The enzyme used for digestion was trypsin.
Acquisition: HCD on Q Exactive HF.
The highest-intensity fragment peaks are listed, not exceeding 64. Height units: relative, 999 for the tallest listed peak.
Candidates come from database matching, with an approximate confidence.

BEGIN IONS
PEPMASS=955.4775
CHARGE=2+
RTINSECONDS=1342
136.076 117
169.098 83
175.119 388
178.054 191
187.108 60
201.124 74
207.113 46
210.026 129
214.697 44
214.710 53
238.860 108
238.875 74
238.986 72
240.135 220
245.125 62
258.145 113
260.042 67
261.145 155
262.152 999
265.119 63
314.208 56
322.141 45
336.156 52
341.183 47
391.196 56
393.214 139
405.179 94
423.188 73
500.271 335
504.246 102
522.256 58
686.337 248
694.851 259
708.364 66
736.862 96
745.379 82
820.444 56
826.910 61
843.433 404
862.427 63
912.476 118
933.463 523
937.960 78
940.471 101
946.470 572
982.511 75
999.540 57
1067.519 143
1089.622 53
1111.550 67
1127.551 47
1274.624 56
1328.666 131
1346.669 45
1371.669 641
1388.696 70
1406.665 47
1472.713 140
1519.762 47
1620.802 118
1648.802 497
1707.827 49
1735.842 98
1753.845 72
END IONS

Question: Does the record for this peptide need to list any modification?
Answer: No, there is none to report.

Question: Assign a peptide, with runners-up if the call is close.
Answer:
1. VSAYTPYERPQNIESR | almost certain

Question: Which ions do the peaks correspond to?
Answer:
175.119 y1
262.152 y2
391.196 y3
843.433 y7
999.540 y8
500.271 y8 2+
1388.696 y11
694.851 y11 2+
745.379 y12 2+
826.910 y13 2+
862.427 y14 2+
187.108 b2
258.145 b3
522.256 b5
1067.519 b9
1406.665 b12
1519.762 b13
1648.802 b14
1735.842 b15
245.125 y2-NH3
982.511 y8-NH3
1111.550 y9-NH3
1371.669 y11-NH3
686.337 y11-NH3 2+
1472.713 y12-NH3
736.862 y12-NH3 2+
169.098 b2-H2O
240.135 b3-H2O
504.246 b5-H2O
1274.624 b11-H2O
1620.802 a14
946.470 p-H2O 2+
265.119 int YT
322.141 int SAY
336.156 int AYT
423.188 int SAYT
136.076 Y immonium

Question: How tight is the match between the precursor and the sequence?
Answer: Error +3.9 ppm vs. calculated m/z 955.4738.